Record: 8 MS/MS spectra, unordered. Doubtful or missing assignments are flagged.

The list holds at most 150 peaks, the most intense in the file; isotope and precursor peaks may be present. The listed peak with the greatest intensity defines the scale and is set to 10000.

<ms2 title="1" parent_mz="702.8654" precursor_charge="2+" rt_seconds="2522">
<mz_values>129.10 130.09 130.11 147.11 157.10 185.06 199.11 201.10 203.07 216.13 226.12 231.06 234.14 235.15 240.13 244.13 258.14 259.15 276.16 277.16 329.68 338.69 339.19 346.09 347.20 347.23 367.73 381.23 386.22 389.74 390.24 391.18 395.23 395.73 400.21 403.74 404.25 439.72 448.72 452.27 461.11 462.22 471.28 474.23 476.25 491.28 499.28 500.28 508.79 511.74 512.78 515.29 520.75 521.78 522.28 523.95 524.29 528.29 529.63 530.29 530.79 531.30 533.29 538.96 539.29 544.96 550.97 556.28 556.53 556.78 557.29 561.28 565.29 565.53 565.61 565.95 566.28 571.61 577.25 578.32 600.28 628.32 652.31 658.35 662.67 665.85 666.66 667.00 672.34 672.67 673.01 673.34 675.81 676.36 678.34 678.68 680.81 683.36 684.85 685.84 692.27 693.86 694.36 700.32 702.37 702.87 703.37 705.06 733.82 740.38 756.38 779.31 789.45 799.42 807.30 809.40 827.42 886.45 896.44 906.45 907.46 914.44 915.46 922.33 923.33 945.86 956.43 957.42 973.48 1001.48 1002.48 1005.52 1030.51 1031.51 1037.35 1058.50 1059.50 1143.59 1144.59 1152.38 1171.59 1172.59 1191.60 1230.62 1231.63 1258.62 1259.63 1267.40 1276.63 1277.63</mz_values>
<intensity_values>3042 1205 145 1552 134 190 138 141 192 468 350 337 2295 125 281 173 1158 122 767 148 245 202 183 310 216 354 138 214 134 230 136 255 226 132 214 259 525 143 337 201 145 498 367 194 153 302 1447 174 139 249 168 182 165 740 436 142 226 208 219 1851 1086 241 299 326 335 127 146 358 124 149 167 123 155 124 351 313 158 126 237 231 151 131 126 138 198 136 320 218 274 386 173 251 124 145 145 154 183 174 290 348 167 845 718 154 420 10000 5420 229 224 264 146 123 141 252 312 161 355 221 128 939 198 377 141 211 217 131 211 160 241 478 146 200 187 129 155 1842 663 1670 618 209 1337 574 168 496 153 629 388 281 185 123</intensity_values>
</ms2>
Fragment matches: 129.10 = y1-H2O, 130.09 = y1-NH3, 130.11 = y1-H2O M+1, 147.11 = y1, 216.13 = y2-H2O, 234.14 = y2, 235.15 = y2 M+1, 240.13 = internal-SGL-H2O, 258.14 = internal-SGL, 259.15 = internal-SGL M+1, 347.23 = y3, 400.21 = b2, 404.25 = y4, 448.72 = b8-H2O^2, 471.28 = a3, 491.28 = y5, 499.28 = b3, 500.28 = b3 M+1, 520.75 = b10-H2O^2, 561.28 = y6-NH3, 578.32 = y6, 683.36 = b5, 693.86 = p-H2O^2, 694.36 = p-H2O^2 M+1, 702.87 = p^2, 703.37 = p^2 M+1, 740.38 = b6, 799.42 = a7, 809.40 = y9, 827.42 = b7, 886.45 = a8, 896.44 = b8-H2O, 906.45 = y10, 907.46 = y10 M+1, 914.44 = b8, 915.46 = b8 M+1, 973.48 = a9, 1001.48 = b9, 1002.48 = b9 M+1, 1005.52 = y11, 1030.51 = a10, 1031.51 = a10 M+1, 1058.50 = b10, 1059.50 = b10 M+1, 1143.59 = a11, 1144.59 = a11 M+1, 1171.59 = b11, 1172.59 = b11 M+1, 1191.60 = y12, 1230.62 = a12, 1231.63 = a12 M+1, 1258.62 = b12, 1259.63 = b12 M+1
Possible peptides:
1. [Carbamidomethyl]-RWVPSGSSSGLSK | probable
Modifications: carbamidomethylation on the N-terminus; Formula: C60H97N19O20; Error: +0.4 ppm; Stretches of unproven order: none

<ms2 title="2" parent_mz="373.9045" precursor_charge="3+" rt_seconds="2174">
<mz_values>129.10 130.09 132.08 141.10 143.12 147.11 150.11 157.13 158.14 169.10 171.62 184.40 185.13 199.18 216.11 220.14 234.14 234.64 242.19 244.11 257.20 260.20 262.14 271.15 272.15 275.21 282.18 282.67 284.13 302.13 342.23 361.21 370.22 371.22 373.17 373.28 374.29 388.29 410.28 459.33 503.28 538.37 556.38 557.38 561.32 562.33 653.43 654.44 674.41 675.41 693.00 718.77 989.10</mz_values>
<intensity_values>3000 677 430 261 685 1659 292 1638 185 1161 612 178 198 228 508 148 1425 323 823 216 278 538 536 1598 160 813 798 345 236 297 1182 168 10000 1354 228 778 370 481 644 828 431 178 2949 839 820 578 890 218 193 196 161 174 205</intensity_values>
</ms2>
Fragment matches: 129.10 = y1-H2O, 130.09 = y1-NH3, 141.10 = internal-PA-CO, 147.11 = y1, 157.13 = internal-AL-CO, 158.14 = internal-AL-CO M+1, 169.10 = internal-PA, 185.13 = internal-AL, 234.14 = b4^2, 234.64 = b4^2 M+1, 242.19 = internal-LK, 257.20 = y2-H2O, 271.15 = b2, 272.15 = b2 M+1, 275.21 = y2, 282.18 = internal-PAL, 282.67 = b5^2, 342.23 = a3, 370.22 = b3, 371.22 = b3 M+1, 388.29 = y3, 410.28 = internal-PALK, 459.33 = y4, 556.38 = y5, 557.38 = y5 M+1, 653.43 = y6, 654.44 = y6 M+1
Possible peptides:
1. [Carbamyl]-ARVPPPALKK | probable
Modifications: carbamylation on the N-terminus; Formula: C51H90N16O12; Error: -0.7 ppm; Stretches of unproven order: A1-R2

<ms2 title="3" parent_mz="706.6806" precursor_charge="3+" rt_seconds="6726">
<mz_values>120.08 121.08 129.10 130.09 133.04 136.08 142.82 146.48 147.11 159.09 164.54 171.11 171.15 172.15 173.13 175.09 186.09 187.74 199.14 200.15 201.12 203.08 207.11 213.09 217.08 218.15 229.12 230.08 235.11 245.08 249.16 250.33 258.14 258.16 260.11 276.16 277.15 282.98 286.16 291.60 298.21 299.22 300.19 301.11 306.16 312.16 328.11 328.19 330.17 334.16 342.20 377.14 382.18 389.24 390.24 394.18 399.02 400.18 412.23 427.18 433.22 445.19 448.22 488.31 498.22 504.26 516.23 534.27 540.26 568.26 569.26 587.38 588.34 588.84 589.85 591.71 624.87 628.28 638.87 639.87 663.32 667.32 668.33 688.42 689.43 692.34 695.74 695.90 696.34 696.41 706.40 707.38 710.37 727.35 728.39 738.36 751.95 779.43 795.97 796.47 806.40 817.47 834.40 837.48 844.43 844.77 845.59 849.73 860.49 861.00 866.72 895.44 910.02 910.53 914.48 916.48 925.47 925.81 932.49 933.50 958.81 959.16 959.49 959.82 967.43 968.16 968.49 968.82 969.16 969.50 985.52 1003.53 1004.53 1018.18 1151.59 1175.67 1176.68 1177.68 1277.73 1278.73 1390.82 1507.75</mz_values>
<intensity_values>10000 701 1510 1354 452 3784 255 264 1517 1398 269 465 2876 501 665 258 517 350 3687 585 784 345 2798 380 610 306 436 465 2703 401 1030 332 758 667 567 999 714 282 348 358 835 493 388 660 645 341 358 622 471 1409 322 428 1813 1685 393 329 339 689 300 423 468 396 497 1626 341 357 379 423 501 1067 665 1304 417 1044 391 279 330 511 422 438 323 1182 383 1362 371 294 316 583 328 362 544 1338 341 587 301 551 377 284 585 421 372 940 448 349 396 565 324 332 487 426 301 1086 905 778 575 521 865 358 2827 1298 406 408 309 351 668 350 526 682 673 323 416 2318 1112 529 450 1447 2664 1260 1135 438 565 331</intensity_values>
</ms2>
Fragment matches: 120.08 = immonium F, 121.08 = immonium F M+1, 129.10 = y1-H2O, 130.09 = y1-NH3, 136.08 = immonium Y, 147.11 = y1, 159.09 = immonium W, 171.11 = internal-VA, 171.15 = internal-VV-CO, 172.15 = internal-VV-CO M+1, 173.13 = internal-TV-CO, 186.09 = internal-AN, 199.14 = internal-VV, 200.15 = internal-VV M+1, 201.12 = internal-TV, 207.11 = a2, 217.08 = internal-DE-CO, 230.08 = internal-ND, 235.11 = b2, 245.08 = internal-DE, 258.14 = y2-H2O, 258.16 = internal-WV-CO, 276.16 = y2, 286.16 = internal-WV, 300.19 = internal-TVV, 301.11 = internal-AND, 306.16 = internal-FW-CO, 312.16 = internal-ETV-H2O, 330.17 = internal-ETV, 334.16 = internal-FW, 342.20 = internal-VLE, 377.14 = internal-NDF, 382.18 = b3, 389.24 = y3, 390.24 = y3 M+1, 400.18 = internal-VAND, 433.22 = internal-FWV, 445.19 = internal-DETV, 488.31 = y4, 504.26 = internal-FWVA, 540.26 = a4, 568.26 = b4, 569.26 = b4 M+1, 587.38 = y5, 667.32 = b5, 668.33 = b5 M+1, 688.42 = y6, 689.43 = y6 M+1, 710.37 = a6, 738.36 = b6, 817.47 = y7, 834.40 = b7-H2O, 914.48 = y8-H2O, 932.49 = y8, 933.50 = y8 M+1, 967.43 = b8, 985.52 = y9-H2O, 1003.53 = y9, 1004.53 = y9 M+1
Possible peptides:
1. AYFWVANDFADETVVLEK isolated at M+1 | confident
Modifications: none; Formula: C100H141N21O30; Stretches of unproven order: A1-Y2, N7-D8

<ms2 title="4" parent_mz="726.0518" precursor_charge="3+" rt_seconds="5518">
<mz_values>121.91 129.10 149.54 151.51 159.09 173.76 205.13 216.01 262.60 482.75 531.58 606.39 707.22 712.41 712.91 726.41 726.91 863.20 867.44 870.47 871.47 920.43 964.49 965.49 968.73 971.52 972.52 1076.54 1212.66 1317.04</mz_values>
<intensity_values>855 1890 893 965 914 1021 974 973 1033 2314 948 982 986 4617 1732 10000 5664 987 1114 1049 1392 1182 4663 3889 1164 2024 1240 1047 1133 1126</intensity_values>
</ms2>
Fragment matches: 129.10 = y1-H2O, 482.75 = y8^2, 867.44 = y7, 870.47 = b7, 964.49 = y8, 965.49 = y8 M+1, 971.52 = b8, 972.52 = b8 M+1, 1212.66 = b10
Possible peptides:
1. E[Carbamidomethyl]RELTLATLQPPANYFQK | unlikely
2. ERE[Carbamidomethyl]LTLATLQPPANYFQK | unlikely
3. [Carbamidomethyl]-ERELTLATLQPPANYFQK | unlikely
Too few site-determining ions to place the modification firmly.

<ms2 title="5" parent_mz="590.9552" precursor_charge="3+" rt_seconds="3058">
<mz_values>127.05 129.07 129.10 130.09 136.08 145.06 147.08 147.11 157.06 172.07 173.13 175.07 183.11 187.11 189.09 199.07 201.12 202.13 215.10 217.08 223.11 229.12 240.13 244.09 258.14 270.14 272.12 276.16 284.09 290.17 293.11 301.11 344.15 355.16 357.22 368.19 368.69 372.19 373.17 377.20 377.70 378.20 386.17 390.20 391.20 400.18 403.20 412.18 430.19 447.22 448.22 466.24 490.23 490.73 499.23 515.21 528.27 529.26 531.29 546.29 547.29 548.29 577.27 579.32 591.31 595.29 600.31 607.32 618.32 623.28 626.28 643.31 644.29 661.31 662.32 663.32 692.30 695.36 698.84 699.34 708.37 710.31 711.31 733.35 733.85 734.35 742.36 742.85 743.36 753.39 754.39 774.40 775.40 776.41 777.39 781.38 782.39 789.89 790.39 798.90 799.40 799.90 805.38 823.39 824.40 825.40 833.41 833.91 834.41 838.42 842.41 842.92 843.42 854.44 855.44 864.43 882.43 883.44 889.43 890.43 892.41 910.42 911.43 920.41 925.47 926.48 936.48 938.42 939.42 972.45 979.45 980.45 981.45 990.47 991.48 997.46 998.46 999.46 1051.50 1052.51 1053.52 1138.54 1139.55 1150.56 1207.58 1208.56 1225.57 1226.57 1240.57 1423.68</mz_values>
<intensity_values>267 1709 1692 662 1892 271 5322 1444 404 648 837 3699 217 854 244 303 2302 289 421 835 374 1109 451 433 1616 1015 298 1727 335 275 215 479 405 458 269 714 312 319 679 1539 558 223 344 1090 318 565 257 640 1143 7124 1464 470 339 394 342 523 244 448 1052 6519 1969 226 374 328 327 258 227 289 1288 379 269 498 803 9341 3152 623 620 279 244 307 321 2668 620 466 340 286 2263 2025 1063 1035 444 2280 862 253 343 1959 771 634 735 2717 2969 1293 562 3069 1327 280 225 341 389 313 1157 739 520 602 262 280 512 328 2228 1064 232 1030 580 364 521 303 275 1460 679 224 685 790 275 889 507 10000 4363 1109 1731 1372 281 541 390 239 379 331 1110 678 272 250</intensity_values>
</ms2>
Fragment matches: 129.10 = y1-H2O, 130.09 = y1-NH3, 136.08 = immonium Y, 147.08 = a2, 147.11 = y1, 157.06 = b2-H2O, 172.07 = internal-GN, 173.13 = internal-SL-CO, 175.07 = b2, 183.11 = internal-SL-H2O, 187.11 = internal-DV-CO, 189.09 = internal-TD-CO, 199.07 = internal-TD-H2O, 201.12 = internal-SL, 202.13 = internal-SL M+1, 215.10 = internal-DV, 217.08 = internal-TD, 229.12 = internal-DI, 244.09 = internal-NE, 258.14 = y2-H2O, 270.14 = b3-H2O, 272.12 = internal-DVG, 276.16 = y2, 301.11 = internal-GNE, 344.15 = internal-DID, 357.22 = internal-LSR, 372.19 = y3-H2O, 373.17 = y3-NH3, 386.17 = internal-DVGN, 390.20 = y3, 391.20 = y3 M+1, 400.18 = internal-VGNE, 430.19 = y4-NH3, 447.22 = y4, 448.22 = y4 M+1, 490.23 = b9-H2O^2, 490.73 = b9-H2O^2 M+1, 499.23 = b9^2, 528.27 = y5-H2O, 529.26 = y5-NH3, 531.29 = b5, 546.29 = y5, 547.29 = y5 M+1, 548.29 = y5 M+2, 577.27 = y10^2, 600.31 = b6-H2O, 618.32 = b6, 643.31 = y6-H2O, 644.29 = y6-NH3, 661.31 = y6, 662.32 = y6 M+1, 663.32 = y6 M+2, 698.84 = y12^2, 699.34 = y12^2 M+1, 733.35 = y13-H2O^2, 733.85 = y13-H2O^2 M+1, 734.35 = y13-H2O^2 M+2, 742.36 = y13^2, 742.85 = y13^2 M+1, 743.36 = y13^2 M+2, 753.39 = a7, 754.39 = a7 M+1, 774.40 = y7, 775.40 = y7 M+1, 781.38 = b7, 782.39 = b7 M+1, 789.89 = y14-H2O^2, 790.39 = y14-H2O^2 M+1, 798.90 = y14^2, 799.40 = y14^2 M+1, 799.90 = y14^2 M+2, 833.41 = y15-H2O^2, 833.91 = y15-H2O^2 M+1, 834.41 = y15-H2O^2 M+2, 842.41 = y15^2, 842.92 = y15^2 M+1, 843.42 = y15^2 M+2, 854.44 = a8, 855.44 = a8 M+1, 864.43 = b8-H2O, 882.43 = b8, 883.44 = b8 M+1, 889.43 = y8, 890.43 = y8 M+1, 972.45 = y9-H2O, 979.45 = b9-H2O, 980.45 = b9-H2O M+1, 981.45 = b9-H2O M+2, 990.47 = y9, 991.48 = y9 M+1, 997.46 = b9, 998.46 = b9 M+1, 999.46 = b9 M+2, 1225.57 = b11, 1226.57 = b11 M+1, 1240.57 = y11
Possible peptides:
1. SSLSRSYTDIDVGNEK | confident
Modifications: none; Formula: C73H119N21O30; Error: +0.3 ppm; Stretches of unproven order: none

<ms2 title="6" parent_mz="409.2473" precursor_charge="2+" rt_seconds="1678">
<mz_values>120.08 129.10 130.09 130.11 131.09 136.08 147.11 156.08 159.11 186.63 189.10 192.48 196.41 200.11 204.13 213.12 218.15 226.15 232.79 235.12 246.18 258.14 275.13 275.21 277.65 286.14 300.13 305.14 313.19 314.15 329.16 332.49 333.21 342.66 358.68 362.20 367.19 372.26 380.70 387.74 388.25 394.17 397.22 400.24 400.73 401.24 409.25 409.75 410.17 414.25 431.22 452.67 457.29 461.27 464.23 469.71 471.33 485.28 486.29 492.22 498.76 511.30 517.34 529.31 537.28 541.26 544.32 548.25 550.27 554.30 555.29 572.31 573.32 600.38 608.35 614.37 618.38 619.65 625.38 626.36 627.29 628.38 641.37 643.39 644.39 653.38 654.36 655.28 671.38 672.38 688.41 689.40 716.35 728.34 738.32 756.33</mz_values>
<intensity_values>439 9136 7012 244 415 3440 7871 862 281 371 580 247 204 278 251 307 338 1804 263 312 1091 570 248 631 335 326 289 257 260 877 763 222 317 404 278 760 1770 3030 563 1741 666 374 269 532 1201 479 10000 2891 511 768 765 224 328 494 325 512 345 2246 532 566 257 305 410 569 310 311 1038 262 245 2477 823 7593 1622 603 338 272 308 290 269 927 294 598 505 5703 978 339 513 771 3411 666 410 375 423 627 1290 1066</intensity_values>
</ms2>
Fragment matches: 129.10 = y1-H2O, 130.09 = y1-NH3, 130.11 = y1-H2O M+1, 131.09 = y1-NH3 M+1, 147.11 = y1, 200.11 = b1, 246.18 = y2, 258.14 = internal-ASV, 277.65 = b5-H2O^2, 333.21 = y3, 397.22 = b3-NH3, 400.24 = p-H2O^2, 400.73 = p-NH3^2, 401.24 = p-NH3^2 M+1, 409.25 = p^2, 409.75 = p^2 M+1, 414.25 = b3, 457.29 = a4, 485.28 = b4, 486.29 = b4 M+1, 517.34 = y5, 544.32 = a5, 554.30 = b5-H2O, 555.29 = b5-NH3, 572.31 = b5, 573.32 = b5 M+1, 618.38 = y6, 643.39 = a6, 644.39 = a6 M+1, 653.38 = b6-H2O, 654.36 = b6-NH3, 671.38 = b6, 672.38 = b6 M+1
Possible peptides:
1. [Carbamyl]-RTIASVK | probable
Modifications: carbamylation on the N-terminus; Formula: C34H64N12O11; Error: -2.1 ppm; Stretches of unproven order: none

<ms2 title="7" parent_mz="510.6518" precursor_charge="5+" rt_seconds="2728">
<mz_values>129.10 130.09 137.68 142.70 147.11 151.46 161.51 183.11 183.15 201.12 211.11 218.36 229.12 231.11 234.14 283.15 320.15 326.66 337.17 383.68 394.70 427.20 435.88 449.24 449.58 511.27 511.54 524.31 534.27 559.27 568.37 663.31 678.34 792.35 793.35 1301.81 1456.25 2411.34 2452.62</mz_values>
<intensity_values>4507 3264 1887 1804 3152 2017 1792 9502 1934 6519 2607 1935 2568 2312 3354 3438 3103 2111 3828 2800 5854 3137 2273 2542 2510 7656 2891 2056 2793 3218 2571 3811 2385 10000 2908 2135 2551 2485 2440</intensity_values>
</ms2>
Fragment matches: 129.10 = y1-H2O, 130.09 = y1-NH3, 147.11 = y1, 283.15 = b4^2, 320.15 = b2-NH3, 326.66 = b5^2, 337.17 = b2, 383.68 = b6^2, 394.70 = y6^2, 427.20 = b7^2, 559.27 = y9^2
Possible peptides:
1. [Carbamyl]-RHVESNSLETHVLTDC[Carbamidomethyl]RPNNK | possible

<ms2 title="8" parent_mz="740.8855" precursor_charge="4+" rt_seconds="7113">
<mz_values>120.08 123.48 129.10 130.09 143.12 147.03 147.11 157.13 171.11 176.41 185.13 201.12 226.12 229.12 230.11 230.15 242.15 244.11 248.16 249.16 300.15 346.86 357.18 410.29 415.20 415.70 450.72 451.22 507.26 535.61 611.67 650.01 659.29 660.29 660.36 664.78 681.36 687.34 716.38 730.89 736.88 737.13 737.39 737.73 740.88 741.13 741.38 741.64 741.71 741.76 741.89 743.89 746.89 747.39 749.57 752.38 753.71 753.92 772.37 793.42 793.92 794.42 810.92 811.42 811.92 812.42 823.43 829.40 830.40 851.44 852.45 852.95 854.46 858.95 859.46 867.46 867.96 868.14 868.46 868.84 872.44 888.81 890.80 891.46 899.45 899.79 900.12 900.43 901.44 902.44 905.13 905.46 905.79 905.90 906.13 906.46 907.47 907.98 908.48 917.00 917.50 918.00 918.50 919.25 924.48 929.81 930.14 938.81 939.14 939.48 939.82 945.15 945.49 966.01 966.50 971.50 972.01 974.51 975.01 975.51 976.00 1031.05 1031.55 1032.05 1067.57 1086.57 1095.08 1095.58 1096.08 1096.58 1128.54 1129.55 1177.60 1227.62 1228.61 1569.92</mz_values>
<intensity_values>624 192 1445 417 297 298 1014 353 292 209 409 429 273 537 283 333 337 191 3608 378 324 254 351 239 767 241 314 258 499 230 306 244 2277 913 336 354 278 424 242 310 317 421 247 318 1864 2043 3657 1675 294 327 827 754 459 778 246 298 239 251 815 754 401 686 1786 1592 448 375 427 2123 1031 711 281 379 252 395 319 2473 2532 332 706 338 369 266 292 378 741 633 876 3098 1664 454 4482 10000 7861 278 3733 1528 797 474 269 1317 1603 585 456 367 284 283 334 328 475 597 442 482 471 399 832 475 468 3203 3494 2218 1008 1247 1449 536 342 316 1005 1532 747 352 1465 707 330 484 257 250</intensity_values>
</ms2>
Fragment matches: 129.10 = y1-H2O, 130.09 = y1-NH3, 143.12 = internal-LG-CO, 147.11 = y1, 157.13 = internal-AL-CO, 171.11 = internal-LG, 185.13 = internal-AL, 201.12 = internal-LD-CO, 226.12 = internal-PQ, 229.12 = internal-LD, 230.15 = y2-H2O, 242.15 = internal-LQ, 248.16 = y2, 249.16 = y2 M+1, 300.15 = internal-ELG, 357.18 = internal-GALD, 415.20 = b7^2, 415.70 = b7^2 M+1, 450.72 = b8^2, 451.22 = b8^2 M+1, 507.26 = b9^2, 611.67 = y16^3, 650.01 = y17^3, 659.29 = b5, 660.29 = b5 M+1, 681.36 = y12^2, 740.88 = p^4, 741.13 = p^4 M+1, 741.38 = p^4 M+2, 741.64 = p^4 M+3, 746.89 = y13^2, 747.39 = y13^2 M+1, 772.37 = b6, 810.92 = y14^2, 811.42 = y14^2 M+1, 811.92 = y14^2 M+2, 812.42 = y14^2 M+3, 829.40 = b7, 830.40 = b7 M+1, 858.95 = y15-NH3^2, 859.46 = y15-NH3^2 M+1, 867.46 = y15^2, 867.96 = y15^2 M+1, 868.46 = y15^2 M+2, 872.44 = a8, 900.43 = b8, 901.44 = b8 M+1, 902.44 = b8 M+2, 905.13 = b24^3, 905.46 = b24^3 M+1, 905.79 = b24^3 M+2, 906.13 = b24^3 M+3, 917.00 = y16^2, 917.50 = y16^2 M+1, 918.00 = y16^2 M+2, 918.50 = y16^2 M+3, 938.81 = b25^3, 939.14 = b25^3 M+1, 939.48 = b25^3 M+2, 939.82 = b25^3 M+3, 966.01 = y17-NH3^2, 966.50 = y17-NH3^2 M+1, 974.51 = y17^2, 975.01 = y17^2 M+1, 975.51 = y17^2 M+2, 976.00 = y17^2 M+3, 1031.05 = y18^2, 1031.55 = y18^2 M+1, 1032.05 = y18^2 M+2, 1086.57 = y20-NH3^2, 1095.08 = y20^2, 1095.58 = y20^2 M+1, 1096.08 = y20^2 M+2, 1096.58 = y20^2 M+3, 1128.54 = b10, 1129.55 = b10 M+1, 1227.62 = b11, 1228.61 = b11 M+1
Possible peptides:
1. [Carbamyl]-GRWSELGALDVLQMLGRAGRPQYDTK | unlikely

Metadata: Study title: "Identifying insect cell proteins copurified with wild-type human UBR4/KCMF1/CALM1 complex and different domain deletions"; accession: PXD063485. Species sampled: Trichoplusia ni. Experimental condition: strain: High Five cells; material: purified recombinant human UBR4/KCMF1/CALM1 complex with copurified insect proteins; extract: HisTrap affinity and size-exclusion purification. Peptides were produced with trypsin as the protease. For these measurements the instrument was Orbitrap Exploris 480 and fragmentation was done by HCD.